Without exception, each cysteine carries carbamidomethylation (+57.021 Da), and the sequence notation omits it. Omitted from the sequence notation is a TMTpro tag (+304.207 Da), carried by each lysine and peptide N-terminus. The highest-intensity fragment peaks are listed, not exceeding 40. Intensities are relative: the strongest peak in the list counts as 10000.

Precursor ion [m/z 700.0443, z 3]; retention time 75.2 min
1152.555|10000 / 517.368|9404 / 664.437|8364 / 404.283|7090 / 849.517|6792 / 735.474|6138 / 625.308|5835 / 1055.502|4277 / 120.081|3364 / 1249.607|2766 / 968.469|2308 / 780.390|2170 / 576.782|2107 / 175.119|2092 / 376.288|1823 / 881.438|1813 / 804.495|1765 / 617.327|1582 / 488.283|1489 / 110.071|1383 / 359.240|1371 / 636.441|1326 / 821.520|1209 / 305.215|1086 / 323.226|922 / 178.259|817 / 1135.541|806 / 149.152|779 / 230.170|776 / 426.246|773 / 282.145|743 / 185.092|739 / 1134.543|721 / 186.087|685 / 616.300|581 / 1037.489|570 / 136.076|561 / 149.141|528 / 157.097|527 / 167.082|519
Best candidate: VLFANPPSSTYEEALR [0.99]
PTMs: only the fixed ones
Precursor error: +2.1 ppm
Matched intensity: 92%
Bond coverage: 14 of 15
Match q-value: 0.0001
Taxon: Mus musculus
Measured neutral mass: 2097.111 Da
Order not shown by the fragments: A14-L15
Annotated peaks: 120.081: imm(F); 136.076: imm(Y); 157.097: int. PS-CO; 167.082: int. PS-H2O; 175.119: y1+; 185.092: int. PS; 186.087: int. AN; 282.145: int. PPS; 305.215: tag ion; 359.240: y3+; 376.288: a1+; 404.283: b1+; 488.283: y4+; 517.368: b2+; 576.782: y10++; 616.300: y11-H2O++; 617.327: y5+; 625.308: y11++; 636.441: a3+; 664.437: b3+; 735.474: b4+; 780.390: y6+; 821.520: a5+; 849.517: b5+; 881.438: y7+; 968.469: y8+; 1037.489: y9-H2O+; 1055.502: y9+; 1134.543: y10-H2O+; 1135.541: y10-H2O+ M+1; 1152.555: y10+; 1249.607: y11+

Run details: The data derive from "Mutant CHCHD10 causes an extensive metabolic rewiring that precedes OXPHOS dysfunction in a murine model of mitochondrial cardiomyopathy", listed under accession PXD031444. The material is from Mus musculus. Experimental condition: material: heart. Protein digestion was performed with trypsin. MS/MS on Orbitrap Fusion Lumos, fragmentation by HCD.